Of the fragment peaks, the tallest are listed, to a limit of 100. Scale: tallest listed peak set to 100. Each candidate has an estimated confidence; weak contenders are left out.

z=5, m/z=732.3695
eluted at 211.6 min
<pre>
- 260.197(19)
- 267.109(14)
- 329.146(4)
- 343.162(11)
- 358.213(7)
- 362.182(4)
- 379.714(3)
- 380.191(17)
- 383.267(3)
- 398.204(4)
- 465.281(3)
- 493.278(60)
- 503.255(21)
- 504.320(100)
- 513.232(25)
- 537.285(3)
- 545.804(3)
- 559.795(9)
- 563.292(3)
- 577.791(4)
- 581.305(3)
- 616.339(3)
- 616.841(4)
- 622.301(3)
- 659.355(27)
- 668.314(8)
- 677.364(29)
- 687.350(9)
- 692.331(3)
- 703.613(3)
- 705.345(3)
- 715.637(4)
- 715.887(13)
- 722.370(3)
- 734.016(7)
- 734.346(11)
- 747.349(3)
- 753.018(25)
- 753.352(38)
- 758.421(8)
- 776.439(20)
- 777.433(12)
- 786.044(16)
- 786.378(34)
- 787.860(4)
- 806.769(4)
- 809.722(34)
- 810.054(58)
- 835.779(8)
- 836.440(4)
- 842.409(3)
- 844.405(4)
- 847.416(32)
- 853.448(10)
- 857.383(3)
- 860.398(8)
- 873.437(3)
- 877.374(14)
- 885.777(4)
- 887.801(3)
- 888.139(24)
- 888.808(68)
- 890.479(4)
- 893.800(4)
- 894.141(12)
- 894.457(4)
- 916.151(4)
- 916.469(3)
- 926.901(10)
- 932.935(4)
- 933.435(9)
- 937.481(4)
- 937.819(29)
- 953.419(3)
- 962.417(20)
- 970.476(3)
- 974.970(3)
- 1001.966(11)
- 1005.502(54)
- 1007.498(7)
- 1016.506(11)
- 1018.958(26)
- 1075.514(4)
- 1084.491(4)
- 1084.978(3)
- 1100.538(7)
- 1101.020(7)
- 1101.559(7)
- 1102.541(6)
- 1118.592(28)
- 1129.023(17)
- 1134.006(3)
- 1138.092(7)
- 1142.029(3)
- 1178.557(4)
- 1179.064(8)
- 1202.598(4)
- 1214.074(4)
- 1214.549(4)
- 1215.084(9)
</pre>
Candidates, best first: {"HELLPSVNDIIAVGPTHFYATNDHYFSDPFLK": "secure, 99%"}
Cleavages seen: 17 of 31
Protein match: Serum paraoxonase/arylesterase 2 (Pon2, Q62086)
Species: Mus musculus
Observed mass: 3656.811 Da
Order not shown by the fragments: H1-E2, P5-S6, P15-H17, F18-H24, F26-D28, P29-F30, L31-K32
Fragment assignments: y2 260.197 | b2 267.109 | int. VND 329.146 | int. NDI 343.162 | int. PFL 358.213 | b3-H2O 362.182 | b7-H2O^2 379.714 | b3 380.191 | int. PSVN 398.204 | a4 465.281 | b4 493.278 | b9^2 503.255 | y4 504.320 | int. PSVND 513.232 | b10^2 559.795 | b11^2 616.339 | b11^2 isotope 616.841 | b6-H2O 659.355 | b6 677.364 | y18^3 734.016 | y18^3 isotope 734.346 | y19^3 753.018 | y19^3 isotope 753.352 | b7-H2O 758.421 | b7 776.439 | y20^3 786.044 | y20^3 isotope 786.378 | y21^3 809.722 | y21^3 isotope 810.054 | y22^3 847.416 | y7 853.448 | b8 890.479 | y15^2 932.935 | y15^2 isotope 933.435 | b9 1005.502 | y8 1016.506 | b10-NH3 1101.559 | b10 1118.592 | y19^2 1129.023 | y20^2 1178.557 | y20^2 isotope 1179.064 | y21^2 1214.074

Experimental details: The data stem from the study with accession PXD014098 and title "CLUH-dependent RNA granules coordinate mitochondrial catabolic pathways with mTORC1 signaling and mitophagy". The sample comes from Mus musculus. Conditions of this sample: material: primary hepatocytes; genotype: liver-specific Cluh knockout. Digestion was done with trypsin. Instrument used: Q Exactive. Fragmentation used: HCD.